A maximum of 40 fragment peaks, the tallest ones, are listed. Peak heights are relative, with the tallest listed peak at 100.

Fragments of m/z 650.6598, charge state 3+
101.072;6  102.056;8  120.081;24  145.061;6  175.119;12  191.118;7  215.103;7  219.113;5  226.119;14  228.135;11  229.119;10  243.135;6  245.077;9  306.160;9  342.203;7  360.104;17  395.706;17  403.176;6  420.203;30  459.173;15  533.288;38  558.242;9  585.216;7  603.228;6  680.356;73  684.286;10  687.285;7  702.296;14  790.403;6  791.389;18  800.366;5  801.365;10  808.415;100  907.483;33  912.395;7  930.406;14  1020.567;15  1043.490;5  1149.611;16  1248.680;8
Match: GSVDEDVVELVQFLNMR, 99%
Chemical formula: C84H136N22O29S | Mass error: +0.6 ppm | Bonds covered: 12 of 16 | From protein: tRNA wybutosine-synthesizing protein 3 homolog (TYW3, Q6IPR3) | Species: Homo sapiens | Neutral mass: 1948.958 Da | Order taken from the database: G1-S2, V3-D6
Fragment annotation:
101.072;6 [imm(Q)]  102.056;8 [imm(E)]  120.081;24 [imm(F)]  145.061;6 [b2]  175.119;12 [y1]  191.118;7 [n/a]  215.103;7 [int(VD)]  219.113;5 [n/a]  226.119;14 [b3-18]  228.135;11 [int(VQ)]  229.119;10 [int(VE)]  243.135;6 [int(EL)]  245.077;9 [int(DE)]  306.160;9 [y2]  342.203;7 [int(VEL)]  360.104;17 [int(DED)]  395.706;17 [n/a]  403.176;6 [y3-17]  420.203;30 [y3]  459.173;15 [int(VDED)]  533.288;38 [y4]  558.242;9 [n/a]  585.216;7 [b6-18]  603.228;6 [b6]  680.356;73 [y5]  684.286;10 [b7-18]  687.285;7 [n/a]  702.296;14 [b7]  790.403;6 [n/a]  791.389;18 [y6-17]  800.366;5 [n/a]  801.365;10 [b8]  808.415;100 [y6]  907.483;33 [y7]  912.395;7 [b9-18]  930.406;14 [b9]  1020.567;15 [y8]  1043.490;5 [b10]  1149.611;16 [y9]  1248.680;8 [y10]

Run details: Sample source (organism): Homo sapiens. Conditions of this sample: material: kidney tissue; method: LC-MS/MS, Q Exactive HF. Peptides were produced with trypsin as the protease. The method of fragmentation was HCD.